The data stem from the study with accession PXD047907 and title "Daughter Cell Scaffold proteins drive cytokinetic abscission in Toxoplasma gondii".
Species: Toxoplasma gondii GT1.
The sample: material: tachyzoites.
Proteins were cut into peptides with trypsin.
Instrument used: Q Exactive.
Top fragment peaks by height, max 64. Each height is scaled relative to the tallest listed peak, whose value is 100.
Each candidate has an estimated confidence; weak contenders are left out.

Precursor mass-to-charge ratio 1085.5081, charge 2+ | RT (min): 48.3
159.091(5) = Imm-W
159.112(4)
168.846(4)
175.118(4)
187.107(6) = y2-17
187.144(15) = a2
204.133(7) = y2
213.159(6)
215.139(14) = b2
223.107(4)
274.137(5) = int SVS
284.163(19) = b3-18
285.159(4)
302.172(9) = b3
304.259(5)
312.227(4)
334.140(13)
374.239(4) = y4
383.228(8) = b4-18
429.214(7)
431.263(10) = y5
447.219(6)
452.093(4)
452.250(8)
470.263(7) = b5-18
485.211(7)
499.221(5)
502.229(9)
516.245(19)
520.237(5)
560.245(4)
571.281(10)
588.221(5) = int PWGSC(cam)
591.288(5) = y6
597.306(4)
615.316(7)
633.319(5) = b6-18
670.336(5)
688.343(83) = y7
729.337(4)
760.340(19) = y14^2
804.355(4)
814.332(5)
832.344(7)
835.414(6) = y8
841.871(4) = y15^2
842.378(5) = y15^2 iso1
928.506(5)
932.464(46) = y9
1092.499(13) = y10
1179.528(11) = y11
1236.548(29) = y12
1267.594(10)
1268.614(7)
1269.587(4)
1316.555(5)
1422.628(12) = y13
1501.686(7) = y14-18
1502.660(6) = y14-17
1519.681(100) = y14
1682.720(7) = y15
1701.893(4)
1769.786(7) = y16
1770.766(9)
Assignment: TLSVSYPWGSC(cam)PFPC(cam)GGLGK, near certain, 99%
Mods: carbamidomethylation on C11 and carbamidomethylation on C15
Molecular formula: C98H144N24O28S2
Calculated mass: 2169.0023 Da
Error: -0.3 ppm
Species: Toxoplasma gondii